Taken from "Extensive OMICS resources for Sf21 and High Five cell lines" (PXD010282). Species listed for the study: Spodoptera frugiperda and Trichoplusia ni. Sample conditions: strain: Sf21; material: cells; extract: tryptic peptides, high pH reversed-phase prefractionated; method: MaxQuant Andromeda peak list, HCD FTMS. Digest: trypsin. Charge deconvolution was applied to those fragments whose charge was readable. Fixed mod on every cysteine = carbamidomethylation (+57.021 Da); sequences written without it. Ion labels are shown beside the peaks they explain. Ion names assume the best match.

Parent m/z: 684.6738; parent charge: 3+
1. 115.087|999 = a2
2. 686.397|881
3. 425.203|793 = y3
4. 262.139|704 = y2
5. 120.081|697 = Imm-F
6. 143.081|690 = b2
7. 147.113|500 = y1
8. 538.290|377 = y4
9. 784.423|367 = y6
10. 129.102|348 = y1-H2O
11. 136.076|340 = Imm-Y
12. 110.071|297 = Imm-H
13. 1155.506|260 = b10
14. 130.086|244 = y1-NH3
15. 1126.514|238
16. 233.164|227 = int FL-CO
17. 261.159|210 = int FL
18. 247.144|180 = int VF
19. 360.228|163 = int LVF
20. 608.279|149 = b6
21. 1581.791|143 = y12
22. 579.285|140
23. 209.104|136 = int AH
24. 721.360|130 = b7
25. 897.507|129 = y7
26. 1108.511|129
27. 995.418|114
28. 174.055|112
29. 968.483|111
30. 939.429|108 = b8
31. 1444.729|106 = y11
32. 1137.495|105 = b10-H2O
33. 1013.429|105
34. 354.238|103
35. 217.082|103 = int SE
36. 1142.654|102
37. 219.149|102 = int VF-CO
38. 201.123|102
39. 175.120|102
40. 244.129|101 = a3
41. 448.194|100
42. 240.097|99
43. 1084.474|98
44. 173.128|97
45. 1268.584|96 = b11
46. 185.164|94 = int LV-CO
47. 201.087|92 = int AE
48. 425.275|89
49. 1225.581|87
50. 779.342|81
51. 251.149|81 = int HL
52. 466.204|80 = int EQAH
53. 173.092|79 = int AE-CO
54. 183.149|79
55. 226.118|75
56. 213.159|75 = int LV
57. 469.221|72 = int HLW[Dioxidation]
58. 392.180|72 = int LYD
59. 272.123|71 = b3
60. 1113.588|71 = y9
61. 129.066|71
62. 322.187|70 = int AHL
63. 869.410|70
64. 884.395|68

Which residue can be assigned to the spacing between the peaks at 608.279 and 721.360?
Spacing 113.081 -> leucine or isoleucine (L/I), residue mass 113.084.

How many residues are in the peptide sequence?
17 residues.

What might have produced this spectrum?
AAEQAHLW[Dioxidation]SELVFLYDK
Est. probability: 0.90
Not ruled out: none

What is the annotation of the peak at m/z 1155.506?
m/z 1155.506 is due to b10, that is, the first 10 residues (AAEQAHLWSE), charge 1+.